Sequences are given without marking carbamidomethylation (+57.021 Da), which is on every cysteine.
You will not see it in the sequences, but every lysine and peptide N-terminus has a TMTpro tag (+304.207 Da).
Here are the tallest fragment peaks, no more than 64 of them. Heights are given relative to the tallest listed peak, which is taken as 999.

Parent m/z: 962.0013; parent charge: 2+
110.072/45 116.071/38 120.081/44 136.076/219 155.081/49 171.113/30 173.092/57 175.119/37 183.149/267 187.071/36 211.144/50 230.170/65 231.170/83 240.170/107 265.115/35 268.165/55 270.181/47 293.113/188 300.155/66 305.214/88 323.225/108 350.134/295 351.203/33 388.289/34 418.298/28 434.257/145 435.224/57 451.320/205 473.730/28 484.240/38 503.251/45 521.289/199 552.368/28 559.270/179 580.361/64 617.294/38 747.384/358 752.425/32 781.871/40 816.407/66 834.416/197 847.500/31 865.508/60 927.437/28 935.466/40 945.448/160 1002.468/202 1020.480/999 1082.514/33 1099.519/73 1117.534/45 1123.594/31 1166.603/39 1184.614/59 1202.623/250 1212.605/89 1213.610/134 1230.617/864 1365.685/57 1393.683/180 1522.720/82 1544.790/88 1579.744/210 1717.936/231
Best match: ESPESEGPIYEGLVI
Match confidence: 99%
Other possibilities: n/a
Modified residues: only the fixed ones
Formula: C80[13C]7H136N16[15N]2O30
Calculated mass: 1921.9845 Da
Error: +1.8 ppm
Bond coverage: 11 of 14
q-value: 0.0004
Taxon: Python bivittatus
Order taken from the database: P3-E4, E6-G7, V14-I15
Ions assigned: {"Y immonium": 136.076, "int. GP": 155.081, "int. GL": 171.113, "int. PI-28": 183.149, "int. EG": 187.071, "int. PI": 211.144, "y2": 231.170, "int. GPI": 268.165, "int. GLV": 270.181, "int. YE": 293.113, "int. EGL": 300.155, "intact tag": 305.214, "int. YEG": 350.134, "b1": 434.257, "int. PIYE": 503.251, "b2": 521.289, "b4": 747.384, "b5-18": 816.407, "b5": 834.416, "b6-18": 945.448, "b7-18": 1002.468, "b7": 1020.480, "b8-18": 1099.519, "b8": 1117.534, "a9": 1202.623, "b9-18": 1212.605, "b9-18 isotope": 1213.610, "b9": 1230.617, "a10": 1365.685, "b10": 1393.683, "b11": 1522.720, "b12": 1579.744}

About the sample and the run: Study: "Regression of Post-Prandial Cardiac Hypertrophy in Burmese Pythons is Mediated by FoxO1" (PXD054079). This sample is of Python bivittatus origin. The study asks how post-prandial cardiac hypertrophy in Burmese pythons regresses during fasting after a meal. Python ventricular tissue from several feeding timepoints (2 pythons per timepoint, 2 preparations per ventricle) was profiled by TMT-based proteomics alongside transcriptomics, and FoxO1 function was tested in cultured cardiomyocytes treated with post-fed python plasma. Sample details: material: heart ventricle tissue; mixed: pooled feeding timepoints (TMT multiplex). The protease here was trypsin. Spectrometer: Q Exactive HF-X. Charge deconvolution was applied to those fragments whose charge was readable.